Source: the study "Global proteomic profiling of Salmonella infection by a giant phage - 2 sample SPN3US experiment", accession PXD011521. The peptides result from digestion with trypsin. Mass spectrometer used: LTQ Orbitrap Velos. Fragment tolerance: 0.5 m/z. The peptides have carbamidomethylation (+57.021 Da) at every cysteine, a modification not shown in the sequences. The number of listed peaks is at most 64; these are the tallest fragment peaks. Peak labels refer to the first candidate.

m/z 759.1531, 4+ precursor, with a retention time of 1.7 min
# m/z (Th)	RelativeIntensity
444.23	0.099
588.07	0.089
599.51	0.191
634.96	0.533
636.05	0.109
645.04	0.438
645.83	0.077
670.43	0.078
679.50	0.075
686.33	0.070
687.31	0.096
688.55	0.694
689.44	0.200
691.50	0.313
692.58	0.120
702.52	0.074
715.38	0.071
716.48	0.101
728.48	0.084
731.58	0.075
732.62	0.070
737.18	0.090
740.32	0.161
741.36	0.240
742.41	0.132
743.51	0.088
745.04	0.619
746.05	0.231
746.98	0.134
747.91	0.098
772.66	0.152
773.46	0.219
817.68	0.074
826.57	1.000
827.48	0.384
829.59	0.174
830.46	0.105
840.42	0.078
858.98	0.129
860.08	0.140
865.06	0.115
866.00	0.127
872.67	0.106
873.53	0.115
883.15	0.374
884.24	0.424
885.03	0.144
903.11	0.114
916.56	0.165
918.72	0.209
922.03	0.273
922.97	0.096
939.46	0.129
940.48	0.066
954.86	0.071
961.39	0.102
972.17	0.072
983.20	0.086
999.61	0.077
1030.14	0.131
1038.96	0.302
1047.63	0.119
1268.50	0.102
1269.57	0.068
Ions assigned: 588.07 is y10++, 634.96 is b14++, 645.04 is y11++, 688.55 is y12++, 691.50 is b15++, 745.04 is y13++, 817.68 is y14-H2O++, 826.57 is y14++, 829.59 is b17++, 840.42 is b10, 883.15 is y15++, 884.24 is y25+++, 918.72 is y16++, 922.03 is y26+++, 939.46 is b11, 940.48 is b11 M+1, 954.86 is y27+++, 983.20 is y17++, 1047.63 is y18++, 1268.50 is b14 or y23++
Peptide call: VAVIGGGNTAVEEALYLSNIASEVHLIHR as its M+1 isotope 45% or VAVIGGGN[Deamidated]TAVEEALYLSNIASEVHLIHR 35% or something unlisted 20%